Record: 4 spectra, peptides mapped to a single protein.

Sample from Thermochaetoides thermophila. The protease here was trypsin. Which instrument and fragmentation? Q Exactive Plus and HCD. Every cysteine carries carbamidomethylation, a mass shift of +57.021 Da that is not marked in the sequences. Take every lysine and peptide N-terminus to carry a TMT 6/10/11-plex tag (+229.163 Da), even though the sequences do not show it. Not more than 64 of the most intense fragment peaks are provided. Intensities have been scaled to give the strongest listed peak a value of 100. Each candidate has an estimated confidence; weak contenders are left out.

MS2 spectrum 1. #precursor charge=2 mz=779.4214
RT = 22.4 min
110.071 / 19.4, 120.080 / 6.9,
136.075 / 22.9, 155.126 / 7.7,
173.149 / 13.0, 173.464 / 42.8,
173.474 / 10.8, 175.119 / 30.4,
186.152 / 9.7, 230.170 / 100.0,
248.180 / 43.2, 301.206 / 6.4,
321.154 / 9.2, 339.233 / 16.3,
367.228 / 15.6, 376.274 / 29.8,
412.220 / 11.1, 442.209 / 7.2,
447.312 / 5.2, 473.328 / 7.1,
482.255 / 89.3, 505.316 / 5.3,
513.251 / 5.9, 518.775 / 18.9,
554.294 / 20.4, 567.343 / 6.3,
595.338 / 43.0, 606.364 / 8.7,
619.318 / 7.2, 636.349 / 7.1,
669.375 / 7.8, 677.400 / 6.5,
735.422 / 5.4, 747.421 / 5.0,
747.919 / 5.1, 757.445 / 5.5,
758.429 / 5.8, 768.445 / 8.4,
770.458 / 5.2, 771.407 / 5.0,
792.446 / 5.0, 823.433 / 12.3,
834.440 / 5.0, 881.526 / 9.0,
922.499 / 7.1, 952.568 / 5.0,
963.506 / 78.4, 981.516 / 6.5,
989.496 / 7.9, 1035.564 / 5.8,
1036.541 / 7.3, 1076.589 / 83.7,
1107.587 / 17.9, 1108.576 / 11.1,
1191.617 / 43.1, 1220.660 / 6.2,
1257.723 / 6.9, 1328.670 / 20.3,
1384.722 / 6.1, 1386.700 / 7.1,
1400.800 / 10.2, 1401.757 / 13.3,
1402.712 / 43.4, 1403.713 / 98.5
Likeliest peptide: HDLPMVNALYR
Match confidence: 0.99
Assignments: [(230.170, "whole tag"), (482.255, "b(2)+"), (1076.589, "y(9)+"), (963.506, "y(8)+"), (1191.617, "y(10)+"), (595.338, "b(3)+"), (175.119, "y(1)+"), (136.075, "immonium Y"), (554.294, "b(8)++"), (110.071, "immonium H"), (518.775, "b(7)++"), (1107.587, "b(8)+"), (339.233, "a(1)+"), (367.228, "b(1)+"), (823.433, "b(5)+"), (412.220, "b(5)++"), (321.154, "y(2)-NH3+"), (1036.541, "b(7)+"), (619.318, "y(5)-NH3+"), (442.209, "internal PMVN"), (636.349, "y(5)+"), (922.499, "b(6)+"), (567.343, "a(3)+"), (1220.660, "b(9)+"), (513.251, "internal PMVNA")]

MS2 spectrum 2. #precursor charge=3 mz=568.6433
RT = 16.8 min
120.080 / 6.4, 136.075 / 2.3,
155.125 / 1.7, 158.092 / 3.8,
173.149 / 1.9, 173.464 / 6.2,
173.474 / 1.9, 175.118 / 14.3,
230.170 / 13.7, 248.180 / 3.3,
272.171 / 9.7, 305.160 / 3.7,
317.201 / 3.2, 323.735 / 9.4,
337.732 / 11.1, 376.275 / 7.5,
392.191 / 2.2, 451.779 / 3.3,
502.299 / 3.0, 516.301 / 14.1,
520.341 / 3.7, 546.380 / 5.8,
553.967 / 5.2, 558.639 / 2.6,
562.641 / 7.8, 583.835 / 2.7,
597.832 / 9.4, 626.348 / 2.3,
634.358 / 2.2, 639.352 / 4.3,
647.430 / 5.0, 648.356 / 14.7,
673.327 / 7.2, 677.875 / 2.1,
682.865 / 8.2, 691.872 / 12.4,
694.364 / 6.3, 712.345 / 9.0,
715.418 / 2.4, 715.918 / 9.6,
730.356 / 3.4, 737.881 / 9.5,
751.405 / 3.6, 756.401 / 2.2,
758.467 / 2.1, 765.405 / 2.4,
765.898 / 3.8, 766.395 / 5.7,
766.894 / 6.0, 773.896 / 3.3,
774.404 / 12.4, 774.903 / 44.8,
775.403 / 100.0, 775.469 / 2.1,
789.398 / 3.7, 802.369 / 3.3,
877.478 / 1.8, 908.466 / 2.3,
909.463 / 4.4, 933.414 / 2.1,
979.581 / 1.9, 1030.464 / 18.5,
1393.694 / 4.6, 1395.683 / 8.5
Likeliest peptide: SKPMEYTSFR
Match confidence: 0.99
Assignments: [(1030.464, "y(8)+"), (648.356, "b(7)++"), (175.118, "y(1)+"), (516.301, "b(5)++"), (230.170, "whole tag"), (691.872, "b(8)++"), (337.732, "b(2)++"), (597.832, "b(6)++"), (682.865, "b(8)-H2O++"), (562.641, "p-H2O+++"), (673.327, "y(5)+"), (120.080, "immonium F"), (694.364, "y(9)++"), (639.352, "b(7)-H2O++"), (158.092, "y(1)-NH3+"), (305.160, "y(2)-NH3+"), (802.369, "y(6)+"), (451.779, "b(4)++"), (317.201, "b(1)+"), (765.405, "b(9)++"), (136.075, "immonium Y"), (756.401, "b(9)-H2O++"), (392.191, "y(3)-NH3+"), (933.414, "y(7)+")]

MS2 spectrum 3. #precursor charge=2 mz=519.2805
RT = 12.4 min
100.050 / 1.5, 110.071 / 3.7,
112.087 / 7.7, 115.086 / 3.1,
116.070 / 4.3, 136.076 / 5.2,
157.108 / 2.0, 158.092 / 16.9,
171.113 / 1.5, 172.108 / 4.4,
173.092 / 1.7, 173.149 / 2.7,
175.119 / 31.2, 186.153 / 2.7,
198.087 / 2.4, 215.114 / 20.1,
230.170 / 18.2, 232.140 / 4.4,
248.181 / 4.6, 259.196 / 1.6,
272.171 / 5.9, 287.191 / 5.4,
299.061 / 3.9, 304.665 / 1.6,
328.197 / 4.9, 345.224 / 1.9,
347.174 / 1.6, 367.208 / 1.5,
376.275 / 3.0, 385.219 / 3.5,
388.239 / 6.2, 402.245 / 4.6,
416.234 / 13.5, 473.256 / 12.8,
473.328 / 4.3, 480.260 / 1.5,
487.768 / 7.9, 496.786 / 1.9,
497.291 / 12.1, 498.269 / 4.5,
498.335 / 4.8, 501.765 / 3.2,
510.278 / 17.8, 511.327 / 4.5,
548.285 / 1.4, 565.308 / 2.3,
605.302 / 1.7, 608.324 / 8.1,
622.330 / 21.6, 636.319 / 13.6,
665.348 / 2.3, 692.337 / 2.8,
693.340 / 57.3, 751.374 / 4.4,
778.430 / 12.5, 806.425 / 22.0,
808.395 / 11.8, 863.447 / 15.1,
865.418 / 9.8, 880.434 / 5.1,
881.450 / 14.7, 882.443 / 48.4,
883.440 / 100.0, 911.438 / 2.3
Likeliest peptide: GEGYGLGR
Match confidence: 0.99
Assignments: [(693.340, "b(5)+"), (175.119, "y(1)+"), (806.425, "b(6)+"), (622.330, "y(6)+"), (215.114, "y(2)-NH3+"), (230.170, "whole tag"), (510.278, "p-H2O++"), (158.092, "y(1)-NH3+"), (863.447, "b(7)+"), (636.319, "b(4)+"), (416.234, "b(2)+"), (473.256, "b(3)+"), (778.430, "a(6)+"), (608.324, "a(4)+"), (112.087, "immonium R-NH3"), (388.239, "a(2)+"), (287.191, "b(1)+"), (136.076, "immonium Y"), (328.197, "y(3)-NH3+"), (402.245, "y(4)+"), (232.140, "y(2)+"), (751.374, "y(7)+"), (385.219, "y(4)-NH3+"), (565.308, "y(5)+"), (665.348, "a(5)+"), (157.108, "y(1)-H2O+"), (345.224, "y(3)+"), (605.302, "y(6)-NH3+"), (259.196, "a(1)+"), (171.113, "internal GL"), (548.285, "y(5)-NH3+")]

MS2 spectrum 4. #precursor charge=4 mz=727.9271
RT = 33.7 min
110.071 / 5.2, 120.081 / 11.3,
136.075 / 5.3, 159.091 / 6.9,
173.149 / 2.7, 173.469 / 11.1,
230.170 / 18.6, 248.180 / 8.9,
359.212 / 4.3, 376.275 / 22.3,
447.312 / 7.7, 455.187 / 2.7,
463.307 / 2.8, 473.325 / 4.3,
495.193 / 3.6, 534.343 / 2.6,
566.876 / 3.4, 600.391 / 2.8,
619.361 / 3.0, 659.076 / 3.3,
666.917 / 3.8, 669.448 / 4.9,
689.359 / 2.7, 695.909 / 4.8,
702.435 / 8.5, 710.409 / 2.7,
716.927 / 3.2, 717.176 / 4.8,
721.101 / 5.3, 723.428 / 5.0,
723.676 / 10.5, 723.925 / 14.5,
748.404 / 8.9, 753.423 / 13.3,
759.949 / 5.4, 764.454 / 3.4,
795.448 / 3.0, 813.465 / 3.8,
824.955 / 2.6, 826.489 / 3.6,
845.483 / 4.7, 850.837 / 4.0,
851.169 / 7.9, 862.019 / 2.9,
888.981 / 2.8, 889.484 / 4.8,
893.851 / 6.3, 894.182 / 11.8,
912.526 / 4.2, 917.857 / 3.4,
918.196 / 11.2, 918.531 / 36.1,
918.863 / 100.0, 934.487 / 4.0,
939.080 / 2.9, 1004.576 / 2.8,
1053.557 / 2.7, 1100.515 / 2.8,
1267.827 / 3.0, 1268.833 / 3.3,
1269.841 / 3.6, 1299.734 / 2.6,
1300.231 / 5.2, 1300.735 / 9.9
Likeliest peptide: EFLEWVKDAAETANLKK
Match confidence: 0.99
Assignments: [(376.275, "y(1)+"), (230.170, "whole tag"), (723.925, "p-NH3++++ M+1"), (753.423, "b(8)++"), (120.081, "immonium F"), (723.676, "p-NH3++++"), (748.404, "b(4)+"), (702.435, "y(9)++"), (851.169, "y(16)+++ M+1"), (159.091, "immonium W"), (759.949, "y(10)++"), (721.101, "y(13)+++"), (723.428, "p-H2O++++"), (695.909, "b(7)++"), (889.484, "b(11)++ M+1"), (359.212, "b(1)+"), (850.837, "y(16)+++"), (934.487, "b(5)+"), (666.917, "y(8)++"), (566.876, "y(6)++"), (659.076, "y(12)+++"), (619.361, "b(3)+"), (888.981, "b(11)++")]

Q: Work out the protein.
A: Indoleamine 2,3-dioxygenase-like protein (CTHT_0051700, G0SDG5, Chaetomium thermophilum).

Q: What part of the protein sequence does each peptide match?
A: HDLPMVNALYR (93-103), GEGYGLGR (124-131), SKPMEYTSFR (260-269), EFLEWVKDAAETANLKK (344-360).

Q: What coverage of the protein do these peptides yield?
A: Sequence coverage: 46/477 residues, 10%.